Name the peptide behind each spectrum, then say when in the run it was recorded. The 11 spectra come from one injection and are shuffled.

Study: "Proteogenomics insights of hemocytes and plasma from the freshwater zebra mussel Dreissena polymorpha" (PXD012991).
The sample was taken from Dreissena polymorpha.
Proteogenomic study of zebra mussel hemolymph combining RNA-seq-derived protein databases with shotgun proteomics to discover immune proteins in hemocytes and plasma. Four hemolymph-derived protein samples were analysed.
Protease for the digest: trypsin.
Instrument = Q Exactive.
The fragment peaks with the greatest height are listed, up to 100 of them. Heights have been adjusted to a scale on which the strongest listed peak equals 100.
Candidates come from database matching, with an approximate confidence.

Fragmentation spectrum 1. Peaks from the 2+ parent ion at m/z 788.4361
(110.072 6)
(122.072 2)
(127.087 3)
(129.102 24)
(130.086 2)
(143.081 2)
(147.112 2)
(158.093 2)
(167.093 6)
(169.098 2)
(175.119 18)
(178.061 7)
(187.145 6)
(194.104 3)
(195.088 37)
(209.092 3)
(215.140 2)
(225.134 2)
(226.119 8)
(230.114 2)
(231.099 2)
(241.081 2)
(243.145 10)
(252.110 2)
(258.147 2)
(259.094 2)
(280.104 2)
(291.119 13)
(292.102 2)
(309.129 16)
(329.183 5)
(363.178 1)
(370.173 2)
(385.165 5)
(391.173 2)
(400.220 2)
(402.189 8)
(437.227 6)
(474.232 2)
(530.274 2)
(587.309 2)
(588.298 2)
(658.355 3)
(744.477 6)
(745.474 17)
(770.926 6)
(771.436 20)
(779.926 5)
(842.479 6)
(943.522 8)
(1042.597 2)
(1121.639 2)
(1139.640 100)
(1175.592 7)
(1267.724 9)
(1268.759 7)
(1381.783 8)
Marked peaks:
* 175.119 = y1 +R
* 474.232 = y4 +SPD
* 587.309 = y5 +L
* 658.355 = y6 +A
* 771.436 = y7 +L
* 842.479 = y8 +A
* 943.522 = y9 +T
* 1042.597 = y10 +V
* 1139.640 = y11 +P
* 1267.724 = y12 +K
* 1381.783 = y13 +N
* 195.088 = b2 +GH
* 309.129 = b3 +N
* 437.227 = b4 +K
* 158.093 = y1-NH3
* 370.173 = y3-NH3
* 1121.639 = y11-H2O
* 291.119 = b3-H2O
* 292.102 = b3-NH3
* 167.093 = a2
* 779.926 = p-NH3++
* 243.145 = int NK
* 252.110 = int HN
* 110.072 = Imm-H
Sequence: GHNKPVTALALSPDR (0.99)
tR = 31.6 min

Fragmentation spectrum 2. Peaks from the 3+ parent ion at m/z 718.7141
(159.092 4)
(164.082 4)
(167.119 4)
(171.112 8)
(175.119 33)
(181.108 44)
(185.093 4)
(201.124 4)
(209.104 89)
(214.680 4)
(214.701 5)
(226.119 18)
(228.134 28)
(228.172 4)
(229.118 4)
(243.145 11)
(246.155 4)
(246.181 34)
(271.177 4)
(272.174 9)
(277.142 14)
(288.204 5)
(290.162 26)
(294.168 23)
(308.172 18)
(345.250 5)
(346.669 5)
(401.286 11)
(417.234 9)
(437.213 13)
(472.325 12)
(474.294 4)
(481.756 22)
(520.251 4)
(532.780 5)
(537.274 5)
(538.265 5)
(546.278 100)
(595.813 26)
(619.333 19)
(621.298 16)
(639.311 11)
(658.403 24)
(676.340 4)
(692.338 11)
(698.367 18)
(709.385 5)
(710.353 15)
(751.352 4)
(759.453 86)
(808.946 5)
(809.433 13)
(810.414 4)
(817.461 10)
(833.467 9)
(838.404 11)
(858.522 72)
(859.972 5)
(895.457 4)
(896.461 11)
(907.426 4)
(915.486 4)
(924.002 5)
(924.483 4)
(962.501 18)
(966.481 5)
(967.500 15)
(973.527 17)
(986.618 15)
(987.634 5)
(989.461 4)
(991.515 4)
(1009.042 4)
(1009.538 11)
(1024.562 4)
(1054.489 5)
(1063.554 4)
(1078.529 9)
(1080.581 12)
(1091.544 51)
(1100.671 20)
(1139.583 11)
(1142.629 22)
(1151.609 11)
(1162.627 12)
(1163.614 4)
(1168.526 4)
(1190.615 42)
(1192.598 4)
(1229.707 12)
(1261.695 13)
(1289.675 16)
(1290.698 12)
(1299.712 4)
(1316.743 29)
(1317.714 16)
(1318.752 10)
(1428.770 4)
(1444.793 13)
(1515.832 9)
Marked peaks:
* 175.119 = y1 +R
* 288.204 = y2 +I
* 401.286 = y3 +I
* 472.325 = y4 +A
* 658.403 = y5 +W
* 759.453 = y6 +T
* 858.522 = y7 +V
* 986.618 = y8 +K
* 1100.671 = y9 +N
* 1229.707 = y10 +E
* 1316.743 = y11 +S
* 1444.793 = y12 +Q
* 1515.832 = y13 +A
* 808.946 = y14++ +T
* 973.527 = y17++ +VET
* 1009.042 = y18++ +A
* 209.104 = b2 +HA
* 308.172 = b3 +V
* 437.213 = b4 +E
* 538.265 = b5 +T
* 639.311 = b6 +T
* 710.353 = b7 +A
* 838.404 = b8 +Q
* 1054.489 = b10 +SE
* 1168.526 = b11 +N
* 271.177 = y2-NH3
* 1299.712 = y11-NH3
* 915.486 = y16-NH3++
* 290.162 = b3-H2O
* 520.251 = b5-H2O
* 621.298 = b6-H2O
* 692.338 = b7-H2O
* 346.669 = b7-H2O++
* 907.426 = b9-H2O
* 181.108 = a2
* 810.414 = a8
* 171.112 = int AV
* 201.124 = int VT
* 228.172 = int KV
* 229.118 = int VE
* 243.145 = int NK
* 159.092 = Imm-W
Sequence: HAVETTAQSENKVTWAIIR (0.99)
Likely also present: HRPIDTLEEVVK [z=2] - y2 246.181, b2 294.168, y3 345.250, y4 474.294, b5 619.333, b7 833.467, b9 1091.544, y10 1142.629, b10 1190.615
tR = 46.3 min

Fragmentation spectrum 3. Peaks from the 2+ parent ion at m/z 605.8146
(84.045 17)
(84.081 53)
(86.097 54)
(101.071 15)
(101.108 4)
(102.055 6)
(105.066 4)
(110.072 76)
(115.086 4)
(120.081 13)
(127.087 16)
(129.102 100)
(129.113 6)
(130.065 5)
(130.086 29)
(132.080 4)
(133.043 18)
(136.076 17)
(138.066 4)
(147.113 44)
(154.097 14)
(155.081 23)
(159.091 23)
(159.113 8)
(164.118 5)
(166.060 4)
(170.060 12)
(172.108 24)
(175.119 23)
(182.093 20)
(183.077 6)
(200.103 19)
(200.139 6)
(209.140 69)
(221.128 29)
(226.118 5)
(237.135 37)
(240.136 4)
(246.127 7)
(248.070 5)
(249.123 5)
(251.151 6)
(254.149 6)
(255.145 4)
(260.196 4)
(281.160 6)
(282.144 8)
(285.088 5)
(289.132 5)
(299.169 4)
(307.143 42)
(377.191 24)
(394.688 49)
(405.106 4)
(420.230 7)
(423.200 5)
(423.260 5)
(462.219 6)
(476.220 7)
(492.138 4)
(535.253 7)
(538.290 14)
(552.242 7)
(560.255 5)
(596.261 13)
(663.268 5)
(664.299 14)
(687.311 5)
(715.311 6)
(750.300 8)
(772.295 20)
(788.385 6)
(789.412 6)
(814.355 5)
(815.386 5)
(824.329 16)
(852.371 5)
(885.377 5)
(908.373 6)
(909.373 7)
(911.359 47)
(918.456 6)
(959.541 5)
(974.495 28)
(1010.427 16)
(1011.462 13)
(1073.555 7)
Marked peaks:
* 147.113 = y1 +K
* 260.196 = y2 +I
* 423.260 = y3 +Y
* 538.290 = y4 +D
* 974.495 = y8
* 1073.555 = y9 +V
* 237.135 = b2 +HV
* 423.200 = b4 +AD
* 560.255 = b5 +H
* 394.688 = b7++ +ID
* 476.220 = b8++ +Y
* 129.102 = y1-H2O
* 130.086 = y1-NH3
* 209.140 = a2
* 84.081 = Imm-K-NH3
* 86.097 = Imm-L/I
* 101.108 = Imm-K
* 110.072 = Imm-H
* 136.076 = Imm-Y
Sequence: HVADHIDYIK (0.99)
Likely also present: QAVSC(cam)EDLC(cam)K [z=2] - b2 200.103, b3 299.169, y2 307.143, y3 420.230, y4 535.253, y5 664.299, y6 824.329, y7 911.359, y8 1010.427
tR = 28.0 min

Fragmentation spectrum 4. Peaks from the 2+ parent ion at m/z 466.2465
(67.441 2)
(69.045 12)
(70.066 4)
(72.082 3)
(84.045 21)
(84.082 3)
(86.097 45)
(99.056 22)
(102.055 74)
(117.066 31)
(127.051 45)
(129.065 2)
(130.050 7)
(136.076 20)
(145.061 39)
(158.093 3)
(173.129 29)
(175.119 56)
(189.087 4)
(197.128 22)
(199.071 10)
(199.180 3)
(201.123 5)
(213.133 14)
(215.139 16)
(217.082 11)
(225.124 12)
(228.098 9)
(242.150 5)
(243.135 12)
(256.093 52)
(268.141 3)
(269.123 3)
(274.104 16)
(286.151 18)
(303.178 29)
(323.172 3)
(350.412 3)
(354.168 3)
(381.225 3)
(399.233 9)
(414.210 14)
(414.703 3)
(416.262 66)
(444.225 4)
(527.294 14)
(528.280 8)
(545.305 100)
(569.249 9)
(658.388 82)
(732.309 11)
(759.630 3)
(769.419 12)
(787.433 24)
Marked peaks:
* 175.119 = y1 +R
* 303.178 = y2 +Q
* 416.262 = y3 +L
* 545.305 = y4 +E
* 658.388 = y5 +L
* 787.433 = y6 +E
* 145.061 = b2 +GS
* 274.104 = b3 +E
* 158.093 = y1-NH3
* 286.151 = y2-NH3
* 399.233 = y3-NH3
* 527.294 = y4-H2O
* 528.280 = y4-NH3
* 769.419 = y6-H2O
* 127.051 = b2-H2O
* 256.093 = b3-H2O
* 117.066 = a2
* 189.087 = int SE-CO
* 199.071 = int SE-H2O
* 215.139 = int EL-CO
* 217.082 = int SE
* 225.124 = int EL-H2O
* 242.150 = int LQ
* 243.135 = int EL
* 84.045 = Imm-E-H2O
* 86.097 = Imm-L/I
* 102.055 = Imm-E
Sequence: GSELELQR (0.99)
tR = 33.1 min

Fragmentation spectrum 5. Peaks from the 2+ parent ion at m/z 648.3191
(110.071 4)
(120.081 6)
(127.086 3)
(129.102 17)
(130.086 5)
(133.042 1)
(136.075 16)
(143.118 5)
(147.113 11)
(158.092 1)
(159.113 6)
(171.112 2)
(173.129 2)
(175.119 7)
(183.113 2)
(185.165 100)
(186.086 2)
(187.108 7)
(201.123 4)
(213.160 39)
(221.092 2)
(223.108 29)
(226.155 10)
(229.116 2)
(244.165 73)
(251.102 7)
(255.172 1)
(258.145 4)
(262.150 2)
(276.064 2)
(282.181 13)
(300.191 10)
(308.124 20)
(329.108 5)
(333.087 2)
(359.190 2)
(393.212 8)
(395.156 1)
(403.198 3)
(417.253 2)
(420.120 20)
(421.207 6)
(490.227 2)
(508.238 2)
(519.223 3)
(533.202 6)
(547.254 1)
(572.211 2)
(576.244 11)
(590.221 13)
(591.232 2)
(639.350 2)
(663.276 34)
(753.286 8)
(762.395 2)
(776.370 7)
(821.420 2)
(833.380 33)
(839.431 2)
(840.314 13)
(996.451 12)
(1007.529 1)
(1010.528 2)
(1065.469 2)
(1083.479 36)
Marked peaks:
* 147.113 = y1 +K
* 244.165 = y2 +P
* 359.190 = y3 +D
* 519.223 = y4 +C(cam)
* 576.244 = y5 +G
* 663.276 = y6 +S
* 833.380 = y8 +GI
* 996.451 = y9 +Y
* 1083.479 = y10 +S
* 213.160 = b2 +LV
* 300.191 = b3 +S
* 129.102 = y1-H2O
* 130.086 = y1-NH3
* 226.155 = y2-H2O
* 1065.469 = y10-H2O
* 282.181 = b3-H2O
* 185.165 = a2
* 143.118 = int GI-CO
* 159.113 = int VS-CO
* 171.112 = int GI
* 173.129 = int IS-CO
* 183.113 = int IS-H2O
* 187.108 = int VS
* 201.123 = int IS
* 221.092 = int YG
* 223.108 = int SY-CO
* 251.102 = int SY
* 258.145 = int GIS
* 276.064 = int C(cam)D
* 308.124 = int SYG
* 333.087 = int GC(cam)D
* 420.120 = int SGC(cam)D
* 421.207 = int SYGI
* 133.042 = Imm-C(cam)
* 136.075 = Imm-Y
Sequence: LVSYGISGC(cam)DPK (0.99)
tR = 41.8 min

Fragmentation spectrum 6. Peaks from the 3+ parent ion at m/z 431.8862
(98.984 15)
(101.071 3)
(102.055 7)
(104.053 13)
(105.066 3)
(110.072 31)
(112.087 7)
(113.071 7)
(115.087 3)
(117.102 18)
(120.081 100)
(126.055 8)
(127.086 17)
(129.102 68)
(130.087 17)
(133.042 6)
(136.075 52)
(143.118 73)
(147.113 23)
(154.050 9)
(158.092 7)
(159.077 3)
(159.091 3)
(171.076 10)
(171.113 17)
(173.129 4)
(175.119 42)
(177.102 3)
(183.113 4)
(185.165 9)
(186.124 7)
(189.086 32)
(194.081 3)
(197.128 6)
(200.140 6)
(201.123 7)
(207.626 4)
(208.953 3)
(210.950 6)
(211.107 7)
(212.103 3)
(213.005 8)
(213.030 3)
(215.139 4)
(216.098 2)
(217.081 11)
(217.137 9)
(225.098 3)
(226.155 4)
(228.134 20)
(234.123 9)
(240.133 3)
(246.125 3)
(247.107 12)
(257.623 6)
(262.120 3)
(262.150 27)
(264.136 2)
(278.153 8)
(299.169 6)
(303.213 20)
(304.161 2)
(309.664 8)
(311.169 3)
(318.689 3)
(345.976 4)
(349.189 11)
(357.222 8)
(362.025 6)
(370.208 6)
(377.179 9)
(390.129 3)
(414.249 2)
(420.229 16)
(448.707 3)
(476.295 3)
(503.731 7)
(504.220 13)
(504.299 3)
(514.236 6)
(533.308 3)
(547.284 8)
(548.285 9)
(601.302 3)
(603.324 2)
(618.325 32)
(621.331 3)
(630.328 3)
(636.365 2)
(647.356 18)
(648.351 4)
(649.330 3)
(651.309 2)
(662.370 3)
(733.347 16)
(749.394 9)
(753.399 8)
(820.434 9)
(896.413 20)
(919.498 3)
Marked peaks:
* 175.119 = y1 +R
* 303.213 = y2 +K
* 547.284 = y4 +DE
* 618.325 = y5 +A
* 309.664 = y5++
* 733.347 = y6 +D
* 896.413 = y7 +Y
* 448.707 = y7++
* 171.113 = b2 +GI
* 158.092 = y1-NH3
* 414.249 = y3-H2O
* 207.626 = y3-H2O++
* 503.731 = y8-H2O++
* 504.220 = y8-NH3++
* 143.118 = a2
* 101.071 = Imm-Q
* 102.055 = Imm-E
* 112.087 = Imm-R-NH3
* 136.075 = Imm-Y
Sequence: GIVQYDADEKR (0.99)
tR = 26.9 min

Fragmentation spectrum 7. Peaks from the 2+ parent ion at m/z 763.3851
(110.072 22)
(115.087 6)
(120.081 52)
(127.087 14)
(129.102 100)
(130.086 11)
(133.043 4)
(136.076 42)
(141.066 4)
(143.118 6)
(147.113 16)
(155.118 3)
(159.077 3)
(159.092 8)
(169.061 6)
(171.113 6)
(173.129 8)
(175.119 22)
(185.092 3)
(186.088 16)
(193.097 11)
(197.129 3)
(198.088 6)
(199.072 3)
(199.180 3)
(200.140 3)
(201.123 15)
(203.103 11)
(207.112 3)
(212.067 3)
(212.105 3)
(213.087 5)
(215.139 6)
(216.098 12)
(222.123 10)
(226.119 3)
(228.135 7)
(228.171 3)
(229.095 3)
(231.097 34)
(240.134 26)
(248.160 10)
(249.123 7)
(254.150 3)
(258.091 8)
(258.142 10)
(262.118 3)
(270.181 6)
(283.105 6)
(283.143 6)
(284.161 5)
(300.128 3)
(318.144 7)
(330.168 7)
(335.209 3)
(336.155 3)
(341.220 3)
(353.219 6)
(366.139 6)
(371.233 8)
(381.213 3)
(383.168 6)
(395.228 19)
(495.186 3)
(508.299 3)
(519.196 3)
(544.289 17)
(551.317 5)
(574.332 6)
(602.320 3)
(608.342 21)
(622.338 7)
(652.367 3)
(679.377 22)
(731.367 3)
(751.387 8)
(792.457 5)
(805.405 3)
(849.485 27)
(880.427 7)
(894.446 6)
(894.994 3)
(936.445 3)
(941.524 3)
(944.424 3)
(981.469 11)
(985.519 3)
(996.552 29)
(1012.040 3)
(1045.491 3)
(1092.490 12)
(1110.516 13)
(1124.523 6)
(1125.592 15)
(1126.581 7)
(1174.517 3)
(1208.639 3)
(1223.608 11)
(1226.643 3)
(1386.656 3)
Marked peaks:
* 147.113 = y1 +K
* 248.160 = y2 +T
* 395.228 = y3 +F
* 551.317 = y5 +GV
* 608.342 = y6 +G
* 679.377 = y7 +A
* 792.457 = y8 +L
* 849.485 = y9 +G
* 996.552 = y10 +F
* 1125.592 = y11 +E
* 1226.643 = y12 +T
* 186.088 = b2 +AN
* 300.128 = b3 +N
* 129.102 = y1-H2O
* 130.086 = y1-NH3
* 1208.639 = y12-H2O
* 169.061 = b2-NH3
* 283.105 = b3-NH3
* 383.168 = b4-H2O
* 120.081 = Imm-F
Sequence: ANNTEFGLAGGVFTK (0.99)
tR = 66.7 min

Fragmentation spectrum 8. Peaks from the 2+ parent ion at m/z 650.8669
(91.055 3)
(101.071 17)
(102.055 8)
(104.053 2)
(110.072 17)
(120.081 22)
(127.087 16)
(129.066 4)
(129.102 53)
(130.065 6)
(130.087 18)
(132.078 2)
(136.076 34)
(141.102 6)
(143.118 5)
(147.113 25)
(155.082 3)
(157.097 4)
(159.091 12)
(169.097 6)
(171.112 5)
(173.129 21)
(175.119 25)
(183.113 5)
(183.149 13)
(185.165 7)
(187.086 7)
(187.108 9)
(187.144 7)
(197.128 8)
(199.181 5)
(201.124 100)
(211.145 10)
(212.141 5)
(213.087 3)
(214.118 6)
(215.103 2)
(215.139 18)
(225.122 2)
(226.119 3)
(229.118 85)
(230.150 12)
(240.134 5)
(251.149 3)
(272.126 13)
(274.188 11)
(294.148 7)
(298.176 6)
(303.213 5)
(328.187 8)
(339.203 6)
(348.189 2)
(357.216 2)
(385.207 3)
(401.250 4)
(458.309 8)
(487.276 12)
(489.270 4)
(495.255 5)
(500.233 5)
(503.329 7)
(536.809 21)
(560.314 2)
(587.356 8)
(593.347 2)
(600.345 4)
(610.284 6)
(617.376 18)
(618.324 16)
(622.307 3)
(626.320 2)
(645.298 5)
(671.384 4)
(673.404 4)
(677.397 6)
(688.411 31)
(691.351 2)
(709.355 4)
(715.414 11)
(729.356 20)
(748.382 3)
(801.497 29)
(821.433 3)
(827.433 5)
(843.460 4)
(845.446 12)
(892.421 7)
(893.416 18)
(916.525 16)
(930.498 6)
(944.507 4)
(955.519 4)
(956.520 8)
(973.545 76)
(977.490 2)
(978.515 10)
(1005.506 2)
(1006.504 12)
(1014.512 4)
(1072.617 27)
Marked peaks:
* 147.113 = y1 +K
* 303.213 = y2 +R
* 503.329 = y4 +SI
* 617.376 = y5 +N
* 688.411 = y6 +A
* 801.497 = y7 +L
* 401.250 = y7++
* 916.525 = y8 +D
* 973.545 = y9 +G
* 487.276 = y9++
* 1072.617 = y10 +V
* 536.809 = y10++
* 593.347 = y11++ +L
* 229.118 = b2 +DL
* 328.187 = b3 +V
* 385.207 = b4 +G
* 500.233 = b5 +D
* 129.102 = y1-H2O
* 130.087 = y1-NH3
* 600.345 = y5-NH3
* 671.384 = y6-NH3
* 955.519 = y9-H2O
* 956.520 = y9-NH3
* 201.124 = a2
* 357.216 = a4
* 157.097 = int VG
* 272.126 = int VGD
Sequence: DLVGDLANSIRK (0.99)
tR = 68.5 min

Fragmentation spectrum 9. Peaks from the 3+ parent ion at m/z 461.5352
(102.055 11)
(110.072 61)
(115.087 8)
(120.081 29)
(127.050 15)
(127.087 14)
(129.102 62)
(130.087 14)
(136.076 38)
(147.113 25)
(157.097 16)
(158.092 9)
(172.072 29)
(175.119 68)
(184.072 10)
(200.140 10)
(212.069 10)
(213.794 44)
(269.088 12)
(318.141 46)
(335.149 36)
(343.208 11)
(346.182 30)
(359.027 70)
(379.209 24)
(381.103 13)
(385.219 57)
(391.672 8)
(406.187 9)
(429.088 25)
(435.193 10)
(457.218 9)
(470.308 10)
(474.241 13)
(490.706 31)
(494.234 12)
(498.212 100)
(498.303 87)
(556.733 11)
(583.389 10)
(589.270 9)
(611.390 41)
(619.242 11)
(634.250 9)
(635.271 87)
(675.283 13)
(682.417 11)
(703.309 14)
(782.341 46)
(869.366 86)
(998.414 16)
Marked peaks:
* 175.119 = y1 +R
* 335.149 = y2 +C(cam)
* 498.212 = y3 +Y
* 635.271 = y4 +H
* 318.141 = y4++
* 782.341 = y5 +F
* 391.672 = y5++
* 869.366 = y6 +S
* 435.193 = y6++
* 998.414 = y7 +E
* 556.733 = y8++ +N
* 157.097 = b2 +VG
* 158.092 = y1-NH3
* 490.706 = y7-H2O++
* 129.102 = a2
* 172.072 = int GN
* 102.055 = Imm-E
* 110.072 = Imm-H
* 120.081 = Imm-F
* 136.076 = Imm-Y
Sequence: VGNNESFHYC(cam)R (0.99)
Likely also present: RVEIIANDQGNR [z=3] - y3 346.182, b3 385.219, y4 474.241, b4 498.303, y5 589.270, b5 611.390, y6 703.309
tR = 25.8 min

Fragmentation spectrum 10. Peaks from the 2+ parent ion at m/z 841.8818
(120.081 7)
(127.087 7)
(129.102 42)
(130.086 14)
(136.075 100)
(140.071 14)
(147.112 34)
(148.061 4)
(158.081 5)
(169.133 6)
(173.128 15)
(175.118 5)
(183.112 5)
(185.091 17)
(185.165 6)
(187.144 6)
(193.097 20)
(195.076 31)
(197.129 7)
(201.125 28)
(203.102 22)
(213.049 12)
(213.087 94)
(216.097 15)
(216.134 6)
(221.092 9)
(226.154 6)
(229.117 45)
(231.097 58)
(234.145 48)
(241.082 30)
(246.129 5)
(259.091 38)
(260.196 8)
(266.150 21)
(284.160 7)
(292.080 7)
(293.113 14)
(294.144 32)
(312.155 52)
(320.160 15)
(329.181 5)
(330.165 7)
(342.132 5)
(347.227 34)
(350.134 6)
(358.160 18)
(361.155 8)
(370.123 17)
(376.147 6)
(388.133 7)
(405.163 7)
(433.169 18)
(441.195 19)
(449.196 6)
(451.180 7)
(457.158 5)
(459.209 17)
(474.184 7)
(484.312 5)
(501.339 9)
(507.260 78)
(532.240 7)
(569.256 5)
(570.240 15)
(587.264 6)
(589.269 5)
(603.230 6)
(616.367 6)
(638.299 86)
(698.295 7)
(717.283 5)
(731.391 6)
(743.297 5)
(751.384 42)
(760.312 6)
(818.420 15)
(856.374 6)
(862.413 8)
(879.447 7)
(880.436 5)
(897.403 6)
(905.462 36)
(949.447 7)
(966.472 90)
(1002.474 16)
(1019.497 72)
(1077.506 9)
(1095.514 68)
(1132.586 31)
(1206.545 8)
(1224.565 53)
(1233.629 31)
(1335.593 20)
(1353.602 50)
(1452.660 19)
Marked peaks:
* 147.112 = y1 +K
* 234.145 = y2 +S
* 347.227 = y3 +L
* 507.260 = y4 +C(cam)
* 638.299 = y5 +M
* 751.384 = y6 +I
* 879.447 = y7 +Q
* 966.472 = y8 +S
* 1095.514 = y9 +E
* 1224.565 = y10 +E
* 1353.602 = y11 +E
* 1452.660 = y12 +V
* 231.097 = b2 +ET
* 330.165 = b3 +V
* 459.209 = b4 +E
* 129.102 = y1-H2O
* 130.086 = y1-NH3
* 216.134 = y2-H2O
* 862.413 = y7-NH3
* 949.447 = y8-NH3
* 1077.506 = y9-H2O
* 1206.545 = y10-H2O
* 1335.593 = y11-H2O
* 213.087 = b2-H2O
* 312.155 = b3-H2O
* 441.195 = b4-H2O
* 570.240 = b5-H2O
* 203.102 = a2
* 173.128 = int TV-CO
* 183.112 = int TV-H2O
* 201.125 = int TV
* 216.097 = int SQ
* 229.117 = int VE
* 241.082 = int EE-H2O
* 259.091 = int EE
* 292.080 = int MC(cam)
* 329.181 = int SQI
* 358.160 = int VEE
* 361.155 = int C(cam)LS
* 370.123 = int EEE-H2O
* 388.133 = int EEE
* 405.163 = int IMC(cam)
* 474.184 = int EESQ
Sequence: ETVEEESQIMC(cam)LSK (0.99)
Likely also present: VGYETINSSDDQILK [z=2] - y2 260.196, b3 320.160, y4 501.339, y5 616.367, y6 731.391, y7 818.420, y8 905.462, y9 1019.497, y10 1132.586, y11 1233.629
tR = 56.4 min

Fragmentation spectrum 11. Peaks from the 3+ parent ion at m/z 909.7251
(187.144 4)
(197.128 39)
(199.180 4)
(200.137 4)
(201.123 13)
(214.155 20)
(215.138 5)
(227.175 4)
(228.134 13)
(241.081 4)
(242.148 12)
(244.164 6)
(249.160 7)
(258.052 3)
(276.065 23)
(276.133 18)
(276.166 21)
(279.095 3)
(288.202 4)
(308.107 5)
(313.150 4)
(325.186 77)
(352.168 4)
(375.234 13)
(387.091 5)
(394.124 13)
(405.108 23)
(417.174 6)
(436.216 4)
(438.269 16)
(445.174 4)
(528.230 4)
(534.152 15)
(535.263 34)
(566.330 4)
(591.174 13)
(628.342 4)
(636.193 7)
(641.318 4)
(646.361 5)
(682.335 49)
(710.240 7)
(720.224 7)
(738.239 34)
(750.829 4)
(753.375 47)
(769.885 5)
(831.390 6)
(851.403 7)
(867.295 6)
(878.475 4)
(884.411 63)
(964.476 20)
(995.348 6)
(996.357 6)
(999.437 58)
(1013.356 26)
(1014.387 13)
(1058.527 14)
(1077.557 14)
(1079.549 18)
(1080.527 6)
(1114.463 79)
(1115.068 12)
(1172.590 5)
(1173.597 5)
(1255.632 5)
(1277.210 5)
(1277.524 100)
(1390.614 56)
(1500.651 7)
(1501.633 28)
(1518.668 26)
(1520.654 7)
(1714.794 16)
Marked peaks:
* 276.166 = y2 +TR
* 375.234 = y3 +V
* 535.263 = y4 +C(cam)
* 682.335 = y5 +F
* 753.375 = y6 +A
* 884.411 = y7 +M
* 999.437 = y8 +D
* 1114.463 = y9 +D
* 1277.524 = y10 +Y
* 1390.614 = y11 +L
* 1518.668 = y12 +Q
* 1714.794 = y14 +PV
* 276.065 = b2 +C(cam)D
* 405.108 = b3 +E
* 534.152 = b4 +E
* 591.174 = b5 +G
* 738.239 = b6 +F
* 1013.356 = b8 +FQ
* 1500.651 = y12-H2O
* 1501.633 = y12-NH3
* 750.829 = y12-H2O++
* 258.052 = b2-H2O
* 387.091 = b3-H2O
* 720.224 = b6-H2O
* 867.295 = b7-H2O
* 995.348 = b8-H2O
* 710.240 = a6
* 197.128 = int PV
* 200.137 = int VQ-CO
* 201.123 = int VT
* 214.155 = int QL-CO
* 228.134 = int VQ
* 242.148 = int QL
* 276.133 = int FQ
* 279.095 = int YD
* 308.107 = int FC(cam)
* 325.186 = int QPV
* 352.168 = int GFF
* 394.124 = int YDD
* 438.269 = int PVQL
* 996.357 = b8-H2O isotope
Sequence: C(cam)DEEGFFQPVQLYDDMAFC(cam)VTR (0.99)
tR = 87.3 min